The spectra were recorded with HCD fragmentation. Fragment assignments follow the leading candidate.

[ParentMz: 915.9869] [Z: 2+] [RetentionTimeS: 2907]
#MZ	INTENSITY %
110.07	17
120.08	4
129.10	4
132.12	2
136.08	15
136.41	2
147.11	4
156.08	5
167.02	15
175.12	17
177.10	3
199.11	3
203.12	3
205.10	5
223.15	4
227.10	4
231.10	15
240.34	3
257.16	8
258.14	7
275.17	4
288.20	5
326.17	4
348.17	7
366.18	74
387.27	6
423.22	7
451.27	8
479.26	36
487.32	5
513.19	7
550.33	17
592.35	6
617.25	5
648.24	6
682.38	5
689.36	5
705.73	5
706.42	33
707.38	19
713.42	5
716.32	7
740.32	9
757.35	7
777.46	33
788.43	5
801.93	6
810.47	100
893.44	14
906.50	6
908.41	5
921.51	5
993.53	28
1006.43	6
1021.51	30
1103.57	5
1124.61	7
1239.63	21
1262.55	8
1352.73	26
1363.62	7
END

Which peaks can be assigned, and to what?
{"110.07": "immonium H", "129.10": "y1-H2O", "147.11": "y1", "199.11": "int(PE-CO)", "227.10": "int(PE)", "257.16": "y2-H2O", "258.14": "y2-NH3", "275.17": "y2", "326.17": "int(PEV)", "348.17": "b3-H2O", "366.18": "b3", "423.22": "int(PPEV)", "451.27": "a4", "479.26": "b4", "487.32": "y4", "592.35": "b5", "689.36": "b6-H2O", "707.38": "b6", "713.42": "y6", "801.93": "y13^2", "810.47": "y7", "893.44": "b7", "921.51": "y8-NH3", "1021.51": "b8", "1124.61": "y9", "1239.63": "y10", "1352.73": "y11"}

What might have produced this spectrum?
{"IDHILDWQPPEVIQK": "99%"}

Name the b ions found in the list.
b3, b4, b5, b6, b7 and b8.

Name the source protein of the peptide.
SEC14-like protein 3 (SEC14L3, Q9UDX4), residues 68 to 82.

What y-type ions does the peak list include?
y1, y2, y4, y6, y7, y9, y10, y11 and y13.

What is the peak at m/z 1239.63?
Assignment for m/z 1239.63: y10, i.e. the last 10 residues (DWQPPEVIQK), charge 1+.